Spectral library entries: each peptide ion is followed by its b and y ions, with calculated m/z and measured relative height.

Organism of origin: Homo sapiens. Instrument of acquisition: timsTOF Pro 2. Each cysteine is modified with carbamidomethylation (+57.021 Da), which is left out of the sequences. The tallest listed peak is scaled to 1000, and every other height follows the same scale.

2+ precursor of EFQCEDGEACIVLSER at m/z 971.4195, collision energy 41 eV
277.118 143 = b(2)+
304.162 219 = y(2)+
391.194 990 = y(3)+
405.177 515 = b(3)+
504.278 1000 = y(4)+
565.208 352 = b(4)+
603.346 961 = y(5)+
694.250 583 = b(5)+
716.430 352 = y(6)+
809.277 255 = b(6)+
866.299 221 = b(7)+
876.461 294 = y(7)+
947.498 663 = y(8)+
995.341 277 = b(8)+
1066.378 313 = b(9)+
1076.541 117 = y(9)+
1133.562 335 = y(10)+
1226.409 172 = b(10)+
1248.589 257 = y(11)+
1339.493 134 = b(11)+
1377.631 63 = y(12)+
1438.561 78 = b(12)+
1537.662 165 = y(13)+
1665.721 146 = y(14)+

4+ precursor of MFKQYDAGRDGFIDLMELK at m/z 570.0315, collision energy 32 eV
260.197 625 = y(2)+
279.116 556 = b(2)+
389.239 386 = y(3)+
407.211 327 = b(3)+
520.280 918 = y(4)+
535.270 263 = b(4)+
633.364 597 = y(5)+
635.288 485 = b(11)++
698.333 292 = b(5)+
708.822 550 = b(12)++
732.879 409 = y(13)++
748.391 772 = y(6)+
790.393 409 = y(14)++
813.360 251 = b(6)+
822.877 1000 = b(14)++
861.475 240 = y(7)+
871.925 345 = y(15)++
884.397 316 = b(7)+
935.954 275 = y(16)++
1180.592 187 = y(10)+
1269.568 152 = b(11)+
1416.636 53 = b(12)+

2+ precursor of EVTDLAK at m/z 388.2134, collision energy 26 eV
218.150 451 = y(2)+
330.166 312 = b(3)+
331.234 237 = y(3)+
446.261 433 = y(4)+
547.309 1000 = y(5)+
646.377 362 = y(6)+

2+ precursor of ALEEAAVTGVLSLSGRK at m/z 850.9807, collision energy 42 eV
314.171 225 = b(3)+
443.214 394 = b(4)+
447.267 589 = y(4)+
514.251 255 = b(5)+
560.352 390 = y(5)+
585.288 636 = b(6)+
647.383 745 = y(6)+
684.356 299 = b(7)+
760.468 493 = y(7)+
785.404 251 = b(8)+
842.425 151 = b(9)+
859.536 316 = y(8)+
916.557 1000 = y(9)+
941.494 95 = b(10)+
1017.605 645 = y(10)+
1054.578 182 = b(11)+
1116.674 355 = y(11)+
1187.711 303 = y(12)+
1258.748 229 = y(13)+
1387.790 39 = y(14)+
1516.833 87 = y(15)+

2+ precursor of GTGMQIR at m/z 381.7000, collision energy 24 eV
288.203 101 = y(2)+
416.262 245 = y(3)+
547.302 72 = y(4)+
604.324 1000 = y(5)+
705.371 45 = y(6)+